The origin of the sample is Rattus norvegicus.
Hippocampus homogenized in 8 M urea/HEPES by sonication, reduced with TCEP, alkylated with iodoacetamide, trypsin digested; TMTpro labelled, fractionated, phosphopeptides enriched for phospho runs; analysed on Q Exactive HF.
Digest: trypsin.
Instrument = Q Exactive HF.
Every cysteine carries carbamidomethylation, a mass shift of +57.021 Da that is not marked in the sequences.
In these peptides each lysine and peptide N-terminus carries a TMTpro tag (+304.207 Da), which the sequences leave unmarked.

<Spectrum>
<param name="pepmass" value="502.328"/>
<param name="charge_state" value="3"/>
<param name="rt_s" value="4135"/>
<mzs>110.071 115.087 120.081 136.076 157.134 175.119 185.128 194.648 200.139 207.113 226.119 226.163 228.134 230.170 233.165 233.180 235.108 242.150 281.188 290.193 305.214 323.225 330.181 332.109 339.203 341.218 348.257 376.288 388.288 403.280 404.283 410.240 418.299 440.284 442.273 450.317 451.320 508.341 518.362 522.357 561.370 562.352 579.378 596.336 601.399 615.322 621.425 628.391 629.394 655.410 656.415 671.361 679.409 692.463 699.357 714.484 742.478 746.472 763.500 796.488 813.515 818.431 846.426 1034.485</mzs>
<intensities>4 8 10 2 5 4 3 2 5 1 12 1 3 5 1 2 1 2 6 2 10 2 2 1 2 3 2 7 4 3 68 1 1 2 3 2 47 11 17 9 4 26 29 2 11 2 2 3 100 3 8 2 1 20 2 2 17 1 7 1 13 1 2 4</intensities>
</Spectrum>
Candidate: VPQLALQK
Estimated probability: 0.98
PTMs: only the fixed ones
Elemental formula: C57[13C]14H123N13[15N]4O17
Theoretical neutral mass: 1503.9634 Da
Share of listed intensity explained: 72%
Bond coverage: 6 of 7
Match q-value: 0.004
Source protein: Leucine-rich repeat neuronal protein 1 (Lrrn1, Q32Q07)
Location: 254-261
Organism: Rattus norvegicus
Observed mass: 1503.962 Da
Residues the ladder does not order: P2-Q3
Fragment ions: 451.320 y1, 226.163 y1^2, 579.378 y2, 290.193 y2^2, 692.463 y3, 763.500 y4, 404.283 b1, 629.394 b3, 742.478 b4, 813.515 b5, 561.370 y2-18, 562.352 y2-17, 746.472 y4-17, 796.488 b5-17, 376.288 a1, 601.399 a3, 714.484 a4, 157.134 int. LA-28, 185.128 int. LA, 226.119 int. PQ, 242.150 int. QL, 339.203 int. PQL, 410.240 int. PQLA, 305.214 whole tag